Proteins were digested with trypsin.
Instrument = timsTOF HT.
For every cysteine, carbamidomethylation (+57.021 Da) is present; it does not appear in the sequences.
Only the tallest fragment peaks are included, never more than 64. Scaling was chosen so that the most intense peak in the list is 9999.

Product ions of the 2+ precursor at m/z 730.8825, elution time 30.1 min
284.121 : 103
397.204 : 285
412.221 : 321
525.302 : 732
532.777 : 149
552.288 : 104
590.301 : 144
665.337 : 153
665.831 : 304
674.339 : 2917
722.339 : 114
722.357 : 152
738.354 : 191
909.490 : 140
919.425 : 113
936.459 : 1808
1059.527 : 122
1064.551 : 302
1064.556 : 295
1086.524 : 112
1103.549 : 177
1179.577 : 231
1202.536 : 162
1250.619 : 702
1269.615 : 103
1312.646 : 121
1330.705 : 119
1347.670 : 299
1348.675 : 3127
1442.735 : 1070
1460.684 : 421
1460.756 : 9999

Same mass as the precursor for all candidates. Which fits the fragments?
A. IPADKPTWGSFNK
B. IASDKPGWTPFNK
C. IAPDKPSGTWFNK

Final answer: A, IPADKPTWGSFNK. How many b and y ions match? 13 for A, 2 for B and 9 for C.

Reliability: 0.99
Peaks accounted for:
b4: 397.204
PADK internal: 412.221
b5: 525.302
y9++: 532.777
y5: 552.288
y10++: 590.301
y12-H2O++: 665.337
y12-NH3++: 665.831
y12++: 674.339
precursor-NH3++: 722.357
y6: 738.354
b8: 909.490
y8-NH3: 919.425
y8: 936.459
y9: 1064.551
y10: 1179.577
y11: 1250.619
y12: 1347.670
precursor: 1460.756